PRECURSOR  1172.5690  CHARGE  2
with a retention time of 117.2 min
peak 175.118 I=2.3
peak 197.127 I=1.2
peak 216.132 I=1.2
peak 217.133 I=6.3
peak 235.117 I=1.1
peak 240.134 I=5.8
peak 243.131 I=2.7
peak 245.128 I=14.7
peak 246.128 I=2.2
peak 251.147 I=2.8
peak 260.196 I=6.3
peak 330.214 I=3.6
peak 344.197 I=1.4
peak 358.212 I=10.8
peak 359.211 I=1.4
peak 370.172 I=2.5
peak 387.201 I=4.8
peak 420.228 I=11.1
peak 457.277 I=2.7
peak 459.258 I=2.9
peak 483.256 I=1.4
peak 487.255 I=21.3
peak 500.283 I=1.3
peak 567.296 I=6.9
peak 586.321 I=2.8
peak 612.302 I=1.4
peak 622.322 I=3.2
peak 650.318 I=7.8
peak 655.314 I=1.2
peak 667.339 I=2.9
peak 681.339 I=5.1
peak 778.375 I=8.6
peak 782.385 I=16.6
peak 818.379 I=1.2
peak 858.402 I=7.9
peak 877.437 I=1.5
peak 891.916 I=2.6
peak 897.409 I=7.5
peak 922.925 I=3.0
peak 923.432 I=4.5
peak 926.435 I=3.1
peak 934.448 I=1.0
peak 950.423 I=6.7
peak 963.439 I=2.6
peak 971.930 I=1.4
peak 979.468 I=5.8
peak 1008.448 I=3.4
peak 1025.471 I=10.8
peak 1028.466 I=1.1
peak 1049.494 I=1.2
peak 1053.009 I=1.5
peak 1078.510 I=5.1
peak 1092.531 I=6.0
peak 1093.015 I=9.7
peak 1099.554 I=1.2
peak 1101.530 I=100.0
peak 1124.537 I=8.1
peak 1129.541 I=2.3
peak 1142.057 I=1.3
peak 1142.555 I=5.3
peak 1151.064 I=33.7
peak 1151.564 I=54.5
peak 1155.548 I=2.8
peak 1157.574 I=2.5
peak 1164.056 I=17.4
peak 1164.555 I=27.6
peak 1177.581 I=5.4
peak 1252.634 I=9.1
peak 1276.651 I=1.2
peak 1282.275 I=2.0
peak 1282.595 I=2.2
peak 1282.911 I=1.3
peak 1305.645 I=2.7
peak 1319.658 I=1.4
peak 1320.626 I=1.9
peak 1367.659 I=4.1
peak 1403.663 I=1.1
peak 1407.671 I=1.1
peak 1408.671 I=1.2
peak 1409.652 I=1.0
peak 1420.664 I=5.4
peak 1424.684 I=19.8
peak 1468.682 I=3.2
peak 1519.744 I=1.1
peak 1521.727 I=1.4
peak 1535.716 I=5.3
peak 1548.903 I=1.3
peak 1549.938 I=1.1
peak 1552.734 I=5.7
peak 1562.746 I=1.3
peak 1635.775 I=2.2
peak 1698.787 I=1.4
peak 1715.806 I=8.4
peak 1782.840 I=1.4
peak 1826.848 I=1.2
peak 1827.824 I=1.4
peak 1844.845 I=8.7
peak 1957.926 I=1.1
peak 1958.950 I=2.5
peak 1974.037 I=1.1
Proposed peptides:
1. [Carbamyl]-VPFIEYQGDKVQDTNFC[Carbamidomethyl]IK	leaning, 80%
Precursor neutral mass: 2343.123 Da
Matched peaks:
ion	m/z
int. PF-CO	217.133
b2	240.134
int. IE	243.131
int. PF	245.128
y2	260.196
int. PFI	358.212
a3	359.211
b3	387.201
y3	420.228
int. PFIE	487.255
b4	500.283
y4	567.296
int. PFIEY	650.318
y5	681.339
int. PFIEYQ	778.375
y6	782.385
y14++	858.402
y7	897.409
y15++	922.925
y15++ isotope	923.432
y16++	979.468
y8-NH3	1008.448
y8	1025.471
y17++	1053.009
y18-H2O++	1092.531
y18-NH3++	1093.015
y18++	1101.530
y9	1124.537
prec-NH3++	1164.056
prec-NH3++ isotope	1164.555
y10	1252.634
b11	1319.658
y11	1367.659
y12	1424.684
y13-NH3	1535.716
y13	1552.734
b13	1562.746
y14-NH3	1698.787
y14	1715.806
y15-H2O	1826.848
y15-NH3	1827.824
y15	1844.845
y16	1957.926

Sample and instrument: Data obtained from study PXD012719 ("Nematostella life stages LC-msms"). Sample from Nematostella vectensis. Protease for the digest: trypsin. Spectra were acquired by HCD fragmentation; the instrument was Q Exactive.